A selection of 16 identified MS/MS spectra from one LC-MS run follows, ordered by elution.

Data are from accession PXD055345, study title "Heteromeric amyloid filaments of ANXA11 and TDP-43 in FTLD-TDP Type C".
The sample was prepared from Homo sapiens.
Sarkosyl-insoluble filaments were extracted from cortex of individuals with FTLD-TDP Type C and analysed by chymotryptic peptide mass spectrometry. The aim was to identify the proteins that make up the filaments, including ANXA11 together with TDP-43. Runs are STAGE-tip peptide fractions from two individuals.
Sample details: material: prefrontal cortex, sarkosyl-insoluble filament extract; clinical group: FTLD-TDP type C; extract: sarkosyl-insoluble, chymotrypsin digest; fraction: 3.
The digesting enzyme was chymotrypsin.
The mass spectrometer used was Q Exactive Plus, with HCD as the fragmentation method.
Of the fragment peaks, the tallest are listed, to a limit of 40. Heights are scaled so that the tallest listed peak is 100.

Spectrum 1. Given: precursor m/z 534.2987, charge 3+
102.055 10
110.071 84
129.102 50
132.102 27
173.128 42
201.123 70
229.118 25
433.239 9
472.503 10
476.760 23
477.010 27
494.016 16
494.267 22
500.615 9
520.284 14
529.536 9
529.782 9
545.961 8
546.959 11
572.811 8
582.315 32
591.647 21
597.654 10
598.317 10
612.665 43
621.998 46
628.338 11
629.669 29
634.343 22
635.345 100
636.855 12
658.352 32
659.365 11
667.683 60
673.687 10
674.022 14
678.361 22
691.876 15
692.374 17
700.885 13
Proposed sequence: TVQKKGYHEIREL, 90%
Mods: none
Calculated mass: 1599.8733 Da
Fragment matches: 102.055 -> E immonium | 110.071 -> H immonium | 132.102 -> y1 | 173.128 -> a2 | 201.123 -> b2 | 500.615 -> y12^3 | 572.811 -> y9^2 | 628.338 -> y10-NH3^2 | 636.855 -> y10^2 | 659.365 -> y5 | 691.876 -> y11-H2O^2 | 692.374 -> y11-NH3^2 | 700.885 -> y11^2

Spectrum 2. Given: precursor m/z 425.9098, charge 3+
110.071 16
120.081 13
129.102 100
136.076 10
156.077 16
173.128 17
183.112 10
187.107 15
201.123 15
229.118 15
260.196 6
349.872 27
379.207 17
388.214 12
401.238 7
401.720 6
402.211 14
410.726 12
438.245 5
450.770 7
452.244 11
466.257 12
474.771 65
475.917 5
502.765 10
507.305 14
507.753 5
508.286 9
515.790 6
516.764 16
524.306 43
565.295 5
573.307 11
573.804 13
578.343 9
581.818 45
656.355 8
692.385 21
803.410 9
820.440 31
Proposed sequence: LDVKQNAKGRF, 99%
Mods: none
Calculated mass: 1274.7095 Da
Fragment matches: 120.081 -> F immonium | 201.123 -> a2 | 229.118 -> b2 | 349.872 -> y9^3 | 379.207 -> y3 | 388.214 -> y10^3 | 402.211 -> y7-NH3^2 | 410.726 -> y7^2 | 466.257 -> y8-NH3^2 | 474.771 -> y8^2 | 507.305 -> y4 | 515.790 -> y9-NH3^2 | 524.306 -> y9^2 | 573.307 -> y10-NH3^2 | 573.804 -> y10-NH3^2 13C | 578.343 -> y5 | 581.818 -> y10^2 | 692.385 -> y6 | 803.410 -> y7-NH3 | 820.440 -> y7

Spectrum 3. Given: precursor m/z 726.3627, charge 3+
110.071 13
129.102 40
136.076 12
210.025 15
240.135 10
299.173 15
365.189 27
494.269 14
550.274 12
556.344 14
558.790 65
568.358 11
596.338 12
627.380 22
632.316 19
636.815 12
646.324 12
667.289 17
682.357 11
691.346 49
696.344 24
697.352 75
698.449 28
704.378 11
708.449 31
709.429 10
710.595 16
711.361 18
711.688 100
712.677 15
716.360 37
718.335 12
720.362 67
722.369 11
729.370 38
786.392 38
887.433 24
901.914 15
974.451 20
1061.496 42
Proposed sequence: TRRASQSSLESSTGPPC[Carbamidomethyl]IRS, 90%
Mods: carbamidomethylation on C17
Calculated mass: 2176.0655 Da
Fragment matches: 365.189 -> y6^2 | 494.269 -> b9^2 | 550.274 -> b10-NH3^2 | 558.790 -> b10^2 | 632.316 -> y5 | 636.815 -> b12-H2O^2 | 696.344 -> b13^2 | 711.361 -> y6-H2O | 720.362 -> precursor-H2O^3 | 729.370 -> y6 | 786.392 -> y7 | 887.433 -> y8 | 901.914 -> b17^2 | 1061.496 -> y10

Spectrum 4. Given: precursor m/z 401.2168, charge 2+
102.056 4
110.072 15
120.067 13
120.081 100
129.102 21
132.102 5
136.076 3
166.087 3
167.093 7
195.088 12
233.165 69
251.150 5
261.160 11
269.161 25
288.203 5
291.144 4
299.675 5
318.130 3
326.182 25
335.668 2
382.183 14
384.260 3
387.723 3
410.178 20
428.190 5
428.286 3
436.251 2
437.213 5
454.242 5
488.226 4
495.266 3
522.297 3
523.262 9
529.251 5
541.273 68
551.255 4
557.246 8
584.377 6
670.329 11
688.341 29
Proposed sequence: LFSQGHL, 99%
Mods: none
Calculated mass: 800.4181 Da
Fragment matches: 110.072 -> H immonium | 120.081 -> F immonium | 132.102 -> y1 | 167.093 -> int. GH-CO | 195.088 -> int. GH | 233.165 -> a2 | 251.150 -> y2-H2O | 261.160 -> b2 | 269.161 -> y2 | 326.182 -> y3 | 335.668 -> b6^2 | 410.178 -> int. SQGH | 437.213 -> y4-NH3 | 454.242 -> y4 | 523.262 -> y5-H2O | 541.273 -> y5 | 670.329 -> b6 | 688.341 -> y6

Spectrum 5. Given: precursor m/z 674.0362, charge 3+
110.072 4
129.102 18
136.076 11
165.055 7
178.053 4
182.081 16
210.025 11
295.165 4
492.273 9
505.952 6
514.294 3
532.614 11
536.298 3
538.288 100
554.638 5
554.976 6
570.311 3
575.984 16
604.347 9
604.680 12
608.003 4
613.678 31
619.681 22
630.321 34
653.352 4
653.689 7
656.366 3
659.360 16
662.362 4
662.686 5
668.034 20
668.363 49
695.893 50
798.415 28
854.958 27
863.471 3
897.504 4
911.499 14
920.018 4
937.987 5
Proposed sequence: KTERDVSVRQRAADLLY, 90%
Mods: none
Calculated mass: 2019.0861 Da
Fragment matches: 136.076 -> Y immonium | 182.081 -> y1 | 295.165 -> y2 | 536.298 -> b9^2 | 554.638 -> y14^3 | 554.976 -> y14^3 13C | 630.321 -> b5 | 668.034 -> precursor-H2O^3 | 668.363 -> precursor-NH3^3 | 695.893 -> y12^2 | 798.415 -> b7-H2O | 854.958 -> b15-NH3^2 | 863.471 -> b15^2 | 911.499 -> b16-NH3^2 | 920.018 -> b16^2 | 937.987 -> y16-NH3^2

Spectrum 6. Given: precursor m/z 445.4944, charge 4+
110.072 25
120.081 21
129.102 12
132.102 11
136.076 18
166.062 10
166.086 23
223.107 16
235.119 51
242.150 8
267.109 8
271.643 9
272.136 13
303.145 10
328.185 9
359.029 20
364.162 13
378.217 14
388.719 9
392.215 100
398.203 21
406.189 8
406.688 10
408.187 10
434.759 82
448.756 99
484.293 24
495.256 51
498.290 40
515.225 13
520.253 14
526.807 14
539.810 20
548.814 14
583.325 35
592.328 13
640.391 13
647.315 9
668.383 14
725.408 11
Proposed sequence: RDNRIQLVTSTPHEL, 99%
Mods: none
Calculated mass: 1777.9435 Da
Fragment matches: 110.072 -> H immonium | 132.102 -> y1 | 235.119 -> int. PH | 242.150 -> int. IQ | 267.109 -> int. HE | 271.643 -> b4^2 | 272.136 -> b2 | 328.185 -> b5^2 | 364.162 -> int. PHE | 392.215 -> b6^2 | 398.203 -> y3 | 448.756 -> b7^2 | 495.256 -> y4 | 498.290 -> b8^2 | 539.810 -> b9-H2O^2 | 548.814 -> b9^2 | 583.325 -> b10-H2O^2 | 592.328 -> b10^2

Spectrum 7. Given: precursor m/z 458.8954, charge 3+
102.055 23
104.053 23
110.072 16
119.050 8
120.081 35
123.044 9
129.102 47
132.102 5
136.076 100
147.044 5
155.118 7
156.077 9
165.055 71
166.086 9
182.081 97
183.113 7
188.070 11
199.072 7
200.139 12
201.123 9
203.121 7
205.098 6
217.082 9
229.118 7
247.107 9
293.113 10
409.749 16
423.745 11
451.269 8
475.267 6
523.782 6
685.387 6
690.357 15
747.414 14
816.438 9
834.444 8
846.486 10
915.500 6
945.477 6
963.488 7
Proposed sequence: SRKFVEVMSEY, 90%
Mods: none
Calculated mass: 1373.6649 Da
Fragment matches: 102.055 -> E immonium | 104.053 -> M immonium | 120.081 -> F immonium | 136.076 -> Y immonium | 182.081 -> y1 | 199.072 -> int. SE-H2O | 201.123 -> int. VE-CO | 217.082 -> int. SE | 229.118 -> int. VE | 293.113 -> y2-H2O | 423.745 -> b7^2 | 523.782 -> b9-H2O^2 | 747.414 -> b6 | 846.486 -> b7

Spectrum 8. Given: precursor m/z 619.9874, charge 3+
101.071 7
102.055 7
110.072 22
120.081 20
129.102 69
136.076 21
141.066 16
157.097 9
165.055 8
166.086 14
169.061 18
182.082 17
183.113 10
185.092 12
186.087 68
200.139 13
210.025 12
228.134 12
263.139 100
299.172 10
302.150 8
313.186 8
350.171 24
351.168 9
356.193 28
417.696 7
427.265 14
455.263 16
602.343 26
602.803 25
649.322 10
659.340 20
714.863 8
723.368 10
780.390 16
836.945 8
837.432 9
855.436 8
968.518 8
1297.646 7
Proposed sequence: ANLNQLGRPASEEKSPF, 99%
Mods: none
Calculated mass: 1856.9381 Da
Fragment matches: 101.071 -> Q immonium | 102.055 -> E immonium | 120.081 -> F immonium | 157.097 -> int. SP-CO | 166.086 -> y1 | 169.061 -> b2-NH3 | 185.092 -> int. SP | 186.087 -> b2 | 200.139 -> int. NL-CO | 228.134 -> int. NL | 263.139 -> y2 | 299.172 -> b3 | 313.186 -> int. KSP | 350.171 -> y3 | 356.193 -> int. LNQ | 602.803 -> y11^2 | 659.340 -> y12^2 | 714.863 -> y13-NH3^2 | 723.368 -> y13^2 | 780.390 -> y14^2 | 836.945 -> y15^2

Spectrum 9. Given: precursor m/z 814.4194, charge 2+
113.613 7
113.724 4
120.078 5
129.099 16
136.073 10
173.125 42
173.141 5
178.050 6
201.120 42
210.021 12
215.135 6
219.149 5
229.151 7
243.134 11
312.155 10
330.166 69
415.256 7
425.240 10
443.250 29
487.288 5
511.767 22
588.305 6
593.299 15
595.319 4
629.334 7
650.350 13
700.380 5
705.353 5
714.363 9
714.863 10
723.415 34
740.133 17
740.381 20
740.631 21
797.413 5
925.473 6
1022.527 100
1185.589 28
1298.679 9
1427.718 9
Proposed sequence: TVELYPSDKRTTAF, 99%
Mods: none
Calculated mass: 1626.8253 Da
Fragment matches: 243.134 -> int. EL | 312.155 -> b3-H2O | 330.166 -> b3 | 415.256 -> a4 | 425.240 -> b4-H2O | 443.250 -> b4 | 511.767 -> y9^2 | 588.305 -> b5-H2O | 593.299 -> y10^2 | 595.319 -> y5 | 705.353 -> y12-H2O^2 | 714.363 -> y12^2 | 714.863 -> y12^2 13C | 723.415 -> y6 | 925.473 -> y8 | 1022.527 -> y9 | 1185.589 -> y10 | 1298.679 -> y11 | 1427.718 -> y12

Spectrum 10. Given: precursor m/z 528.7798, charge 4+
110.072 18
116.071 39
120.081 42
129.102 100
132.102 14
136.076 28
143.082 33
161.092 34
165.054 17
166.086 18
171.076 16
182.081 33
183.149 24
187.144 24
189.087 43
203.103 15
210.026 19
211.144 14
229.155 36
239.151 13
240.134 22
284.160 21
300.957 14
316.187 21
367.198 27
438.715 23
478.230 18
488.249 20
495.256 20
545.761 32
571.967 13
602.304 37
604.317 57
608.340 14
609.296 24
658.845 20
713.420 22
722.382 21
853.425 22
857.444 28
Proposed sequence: STLPPETKDHAVDLIQKGY, 90%
Mods: none
Calculated mass: 2111.0899 Da
Fragment matches: 110.072 -> H immonium | 136.076 -> Y immonium | 161.092 -> a2 | 171.076 -> b2-H2O | 182.081 -> y1 | 189.087 -> b2 | 284.160 -> b3-H2O | 367.198 -> y3 | 478.230 -> y4-NH3 | 495.256 -> y4 | 571.967 -> y15^3 | 604.317 -> y16^3 | 608.340 -> y5 | 857.444 -> y15^2

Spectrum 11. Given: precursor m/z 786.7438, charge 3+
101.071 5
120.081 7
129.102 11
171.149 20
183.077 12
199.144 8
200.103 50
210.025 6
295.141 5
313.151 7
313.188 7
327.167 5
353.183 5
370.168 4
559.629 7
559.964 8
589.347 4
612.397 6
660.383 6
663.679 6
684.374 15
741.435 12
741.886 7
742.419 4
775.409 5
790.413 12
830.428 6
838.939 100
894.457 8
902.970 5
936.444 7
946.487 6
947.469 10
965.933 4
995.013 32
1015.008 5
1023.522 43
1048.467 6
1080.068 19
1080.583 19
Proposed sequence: AQLGPSQPPDLAQAQDEPRRAL, 99%
Mods: none
Calculated mass: 2357.2088 Da
Fragment matches: 101.071 -> Q immonium | 183.077 -> b2-NH3 | 200.103 -> b2 | 295.141 -> int. PSQ-H2O | 313.151 -> int. PSQ | 313.188 -> b3 | 353.183 -> b4-NH3 | 612.397 -> y5 | 684.374 -> y12^2 | 741.435 -> y6 | 741.886 -> y13^2 | 790.413 -> y14^2 | 830.428 -> y15-NH3^2 | 838.939 -> y15^2 | 894.457 -> y16-NH3^2 | 902.970 -> y16^2 | 946.487 -> y17^2 | 995.013 -> y18^2 | 1015.008 -> y19-NH3^2 | 1023.522 -> y19^2 | 1080.068 -> y20^2

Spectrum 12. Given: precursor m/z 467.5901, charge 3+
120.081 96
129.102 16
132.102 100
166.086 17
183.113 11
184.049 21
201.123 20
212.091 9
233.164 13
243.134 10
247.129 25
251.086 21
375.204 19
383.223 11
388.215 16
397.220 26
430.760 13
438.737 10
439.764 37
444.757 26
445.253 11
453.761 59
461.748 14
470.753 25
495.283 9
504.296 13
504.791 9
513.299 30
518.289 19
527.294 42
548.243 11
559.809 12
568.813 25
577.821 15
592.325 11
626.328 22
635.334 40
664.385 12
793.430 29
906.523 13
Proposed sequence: EKRHIEIFTDL, 98%
Mods: none
Calculated mass: 1399.7460 Da
Fragment matches: 120.081 -> F immonium | 132.102 -> y1 | 243.134 -> int. IE | 247.129 -> y2 | 388.215 -> b6-H2O^2 | 397.220 -> b6^2 | 444.757 -> b7-H2O^2 | 445.253 -> b7-NH3^2 | 453.761 -> b7^2 | 518.289 -> b8-H2O^2 | 527.294 -> b8^2 | 568.813 -> b9-H2O^2 | 577.821 -> b9^2 | 626.328 -> b10-H2O^2 | 635.334 -> b10^2 | 664.385 -> b5 | 793.430 -> b6 | 906.523 -> b7

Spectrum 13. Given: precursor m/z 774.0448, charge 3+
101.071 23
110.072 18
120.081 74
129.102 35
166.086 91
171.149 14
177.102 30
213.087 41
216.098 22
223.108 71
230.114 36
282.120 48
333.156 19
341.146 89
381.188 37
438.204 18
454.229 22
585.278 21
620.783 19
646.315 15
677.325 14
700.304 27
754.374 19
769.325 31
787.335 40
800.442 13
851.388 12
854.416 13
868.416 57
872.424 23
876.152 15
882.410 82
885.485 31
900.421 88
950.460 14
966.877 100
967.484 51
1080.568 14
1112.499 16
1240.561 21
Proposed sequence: SGHVGFDSLPDQLVNKSTSQGF, 99%
Mods: none
Calculated mass: 2319.1131 Da
Fragment matches: 101.071 -> Q immonium | 110.072 -> H immonium | 120.081 -> F immonium | 166.086 -> y1 | 213.087 -> int. PD | 216.098 -> int. SQ | 223.108 -> y2 | 282.120 -> b3 | 333.156 -> y3-H2O | 341.146 -> int. PDQ | 381.188 -> b4 | 454.229 -> int. LPDQ | 585.278 -> b6 | 620.783 -> b12^2 | 677.325 -> b13^2 | 700.304 -> b7 | 754.374 -> y7 | 769.325 -> b8-H2O | 787.335 -> b8 | 851.388 -> y8-NH3 | 868.416 -> y8 | 872.424 -> a9 | 882.410 -> b9-H2O | 900.421 -> b9 | 950.460 -> y9-NH3 | 967.484 -> y9 | 1080.568 -> y10 | 1112.499 -> b11 | 1240.561 -> b12

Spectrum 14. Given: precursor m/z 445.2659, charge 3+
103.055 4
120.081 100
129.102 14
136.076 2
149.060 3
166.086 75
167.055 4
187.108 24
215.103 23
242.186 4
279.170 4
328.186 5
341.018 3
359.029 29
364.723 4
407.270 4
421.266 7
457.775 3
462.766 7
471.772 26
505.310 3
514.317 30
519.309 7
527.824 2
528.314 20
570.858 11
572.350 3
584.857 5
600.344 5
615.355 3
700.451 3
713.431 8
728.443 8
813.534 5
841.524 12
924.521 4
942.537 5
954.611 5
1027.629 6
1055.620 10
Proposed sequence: DVLKGSRVSILF, 99%
Mods: none
Calculated mass: 1332.7765 Da
Fragment matches: 120.081 -> F immonium | 166.086 -> y1 | 187.108 -> a2 | 215.103 -> b2 | 242.186 -> int. LK | 279.170 -> y2 | 328.186 -> b3 | 462.766 -> b9-H2O^2 | 471.772 -> b9^2 | 519.309 -> b10-H2O^2 | 528.314 -> b10^2 | 584.857 -> b11^2 | 924.521 -> b9-H2O | 942.537 -> b9 | 1027.629 -> a10 | 1055.620 -> b10

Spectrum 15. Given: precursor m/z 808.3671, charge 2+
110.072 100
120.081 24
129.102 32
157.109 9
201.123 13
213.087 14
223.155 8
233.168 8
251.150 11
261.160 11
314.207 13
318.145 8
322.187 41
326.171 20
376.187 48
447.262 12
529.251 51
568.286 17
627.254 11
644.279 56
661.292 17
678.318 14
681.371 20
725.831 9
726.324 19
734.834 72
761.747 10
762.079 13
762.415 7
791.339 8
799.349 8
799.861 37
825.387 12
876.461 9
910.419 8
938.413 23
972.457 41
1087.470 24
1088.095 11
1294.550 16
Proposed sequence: RAWDDFFPGSDRF, 99%
Mods: none
Calculated mass: 1614.7215 Da
Fragment matches: 120.081 -> F immonium | 322.187 -> y2 | 529.251 -> b4 | 627.254 -> b5-NH3 | 644.279 -> b5 | 661.292 -> y6-NH3 | 678.318 -> y6 | 725.831 -> b12^2 | 791.339 -> b6 | 799.861 -> precursor-NH3^2 | 825.387 -> y7 | 910.419 -> a7 | 938.413 -> b7 | 972.457 -> y8 | 1294.550 -> b11

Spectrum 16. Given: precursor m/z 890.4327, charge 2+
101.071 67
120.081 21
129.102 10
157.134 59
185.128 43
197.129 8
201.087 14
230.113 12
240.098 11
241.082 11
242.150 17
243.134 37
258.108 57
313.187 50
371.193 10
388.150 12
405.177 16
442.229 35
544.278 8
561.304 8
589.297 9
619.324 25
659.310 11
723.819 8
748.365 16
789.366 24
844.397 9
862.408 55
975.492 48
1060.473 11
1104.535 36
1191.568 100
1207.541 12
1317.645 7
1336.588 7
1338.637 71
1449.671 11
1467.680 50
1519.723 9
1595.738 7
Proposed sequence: ALQEFSELNERMAEL, 99%
Mods: none
Calculated mass: 1778.8509 Da
Fragment matches: 101.071 -> Q immonium | 120.081 -> F immonium | 157.134 -> a2 | 185.128 -> b2 | 201.087 -> int. AE | 230.113 -> int. QE-CO | 240.098 -> int. QE-H2O | 242.150 -> int. LQ | 243.134 -> y2-H2O | 258.108 -> int. QE | 313.187 -> b3 | 371.193 -> int. LQE | 405.177 -> int. QEF | 442.229 -> b4 | 561.304 -> a5 | 589.297 -> b5 | 619.324 -> y5 | 748.365 -> y6 | 789.366 -> y13-H2O^2 | 844.397 -> y7-H2O | 862.408 -> y7 | 975.492 -> y8 | 1104.535 -> y9 | 1191.568 -> y10 | 1317.645 -> b11 | 1338.637 -> y11 | 1449.671 -> y12-H2O | 1467.680 -> y12 | 1519.723 -> b13 | 1595.738 -> y13